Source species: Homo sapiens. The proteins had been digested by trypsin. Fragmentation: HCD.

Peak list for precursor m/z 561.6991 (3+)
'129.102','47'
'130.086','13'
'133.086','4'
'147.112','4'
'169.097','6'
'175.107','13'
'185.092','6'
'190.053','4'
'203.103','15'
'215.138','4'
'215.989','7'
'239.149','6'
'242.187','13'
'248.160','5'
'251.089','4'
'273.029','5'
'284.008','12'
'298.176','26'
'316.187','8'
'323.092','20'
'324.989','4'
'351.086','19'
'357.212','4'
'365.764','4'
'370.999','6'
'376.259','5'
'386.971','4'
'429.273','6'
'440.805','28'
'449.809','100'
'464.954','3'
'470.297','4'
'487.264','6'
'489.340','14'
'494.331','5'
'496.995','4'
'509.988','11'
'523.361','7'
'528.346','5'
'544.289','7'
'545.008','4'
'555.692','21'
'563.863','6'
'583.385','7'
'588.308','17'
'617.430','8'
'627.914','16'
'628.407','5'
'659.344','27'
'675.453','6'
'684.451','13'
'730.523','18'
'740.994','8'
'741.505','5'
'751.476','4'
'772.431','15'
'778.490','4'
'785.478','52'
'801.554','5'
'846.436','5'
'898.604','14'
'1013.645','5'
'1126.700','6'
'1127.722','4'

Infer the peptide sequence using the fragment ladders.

Given a precursor m/z of 561.6991 and a charge of 3+, the neutral mass equals 1682.075 Da.

y ladder as read from the C-terminus, with water plus a proton (19.018) as the base:
y1 147.112: +128.094 = K
y2 248.160: +101.048 = T
y3 376.259: +128.099 = K
y4 489.340: +113.081 = L/I
y5 617.430: +128.090 = K
y6 730.523: +113.093 = L/I
y7 801.554: +71.031 = A
y8 898.604: +97.050 = P
y9 1013.645: +115.041 = D
Beyond the last y ion, up to the whole peptide (MH+): 669.44 = residues not identified by this step

The b series goes from the N-terminus, and its starting value is a proton (1.007):
b2 203.103: +202.096 = a mass that would fit A + M, or T + T
b3 316.187: +113.084 = L/I
b4 429.273: +113.086 = L/I
b? 785.478: +356.205 = residues not identified by this step

From b 429.273, y 1013.645 and the neutral mass: 241.17 = a mass that would fit K + L/I

These singly charged ions give only part of the sequence: {202.096}LL{241.17}DPALKLKTK. L is written for L/I.

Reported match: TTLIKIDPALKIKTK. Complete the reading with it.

202.096: TT, 202.095 by calculation
241.17: KI, 241.179 by calculation
Total: 1682.071 Da calculated, 1682.075 Da from the precursor.

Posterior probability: 99%
Ion assignments: 129.10 (y1-H2O) | 130.09 (y1-NH3) | 147.11 (y1) | 169.10 (int(PA)) | 175.11 (a2) | 185.09 (b2-H2O) | 203.10 (b2) | 215.14 (int(TL)) | 242.19 (int(IK)) | 248.16 (y2) | 298.18 (b3-H2O) | 316.19 (b3) | 357.21 (int(KID)) | 365.76 (y6++) | 376.26 (y3) | 429.27 (b4) | 440.81 (y8-H2O++) | 449.81 (y8++) | 470.30 (int(IKID)) | 489.34 (y4) | 494.33 (y13+++) | 523.36 (int(PALKI)) | 555.69 (p-H2O+++) | 563.86 (y10++) | 617.43 (y5) | 627.91 (y11++) | 675.45 (y12-H2O++) | 684.45 (y12++) | 730.52 (y6) | 740.99 (y13++) | 785.48 (b7) | 801.55 (y7) | 898.60 (y8) | 1013.65 (y9) | 1126.70 (y10)